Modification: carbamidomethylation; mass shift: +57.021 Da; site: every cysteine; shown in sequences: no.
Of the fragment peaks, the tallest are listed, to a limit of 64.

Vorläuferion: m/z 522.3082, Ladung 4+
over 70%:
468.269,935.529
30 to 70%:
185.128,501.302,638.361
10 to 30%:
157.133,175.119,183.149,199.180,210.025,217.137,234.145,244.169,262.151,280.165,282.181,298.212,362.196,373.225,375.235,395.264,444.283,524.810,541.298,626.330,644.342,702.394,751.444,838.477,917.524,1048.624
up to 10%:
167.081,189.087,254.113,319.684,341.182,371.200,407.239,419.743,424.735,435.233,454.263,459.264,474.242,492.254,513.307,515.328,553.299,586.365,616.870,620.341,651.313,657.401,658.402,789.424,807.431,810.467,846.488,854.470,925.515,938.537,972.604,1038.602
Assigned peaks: 234.15 y2, 444.28 y4, 501.30 y5, 638.36 y6, 319.68 y6^2, 751.44 y7, 838.48 y8, 419.74 y8^2, 280.17 y8^3, 935.53 y9, 468.27 y9^2, 524.81 y10^2, 616.87 y12^2, 373.23 b3, 644.34 b6, 371.20 b7^2, 925.52 b9, 1038.60 b10, 917.52 y9-H2O, 459.26 y9-H2O^2, 626.33 b6-H2O, 362.20 b7-H2O^2, 157.13 int(LA-CO), 185.13 int(LA), 282.18 int(PLA), 298.21 int(LAL), 395.26 int(PLAL), 435.23 int(PSLH), 492.25 int(PSLHG), 553.30 int(PSSPLA)
Rank 1: MKLPSSPLALLPSLHGPLSK (99%)
Modifications: none
Chemical formula: C96H164N24O25S
Monoisotopic mass: 2085.2020 Da
Bond coverage: 13 of 19
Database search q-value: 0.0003
Protein match: Apolipoprotein B-100 (apoba, A0A1S3SQ44)
Protein positions: 206-225
Taxon: Salmo salar
Order not shown by the fragments: M1-L3, P4-S6, P17-L18, S19-K20

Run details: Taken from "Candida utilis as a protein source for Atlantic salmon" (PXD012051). The sample was obtained from Salmo salar. Digestion of the proteins employed trypsin. For these measurements the instrument was Q Exactive.